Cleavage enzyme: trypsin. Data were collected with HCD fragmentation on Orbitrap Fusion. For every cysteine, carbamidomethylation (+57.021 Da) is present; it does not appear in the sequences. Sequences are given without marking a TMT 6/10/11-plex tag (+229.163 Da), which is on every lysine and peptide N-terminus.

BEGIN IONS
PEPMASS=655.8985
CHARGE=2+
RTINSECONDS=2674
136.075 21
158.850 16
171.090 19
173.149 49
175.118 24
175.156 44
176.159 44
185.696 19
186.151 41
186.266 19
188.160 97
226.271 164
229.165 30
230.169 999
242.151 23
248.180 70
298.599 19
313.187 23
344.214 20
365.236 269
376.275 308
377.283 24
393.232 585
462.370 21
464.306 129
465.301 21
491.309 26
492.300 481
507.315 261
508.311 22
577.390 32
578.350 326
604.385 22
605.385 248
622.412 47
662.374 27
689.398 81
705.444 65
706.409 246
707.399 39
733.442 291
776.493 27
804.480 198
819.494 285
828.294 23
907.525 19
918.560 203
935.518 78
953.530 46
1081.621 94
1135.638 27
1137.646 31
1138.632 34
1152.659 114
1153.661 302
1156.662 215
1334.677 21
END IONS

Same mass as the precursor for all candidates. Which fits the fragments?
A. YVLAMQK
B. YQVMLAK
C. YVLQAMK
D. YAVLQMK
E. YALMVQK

C; YVLQAMK.

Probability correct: 99%
Fragment matches:
230.169  whole tag
393.232  b1
492.300  b2
578.350  y3
376.275  y1
733.442  b4
819.494  y5
365.236  a1
507.315  y2
605.385  b3
706.409  y4
918.560  y6
804.480  b5
464.306  a2
935.518  b6
705.444  a4
577.390  a3
313.187  int(LQA)
242.151  int(LQ)
136.075  Imm-Y
907.525  a6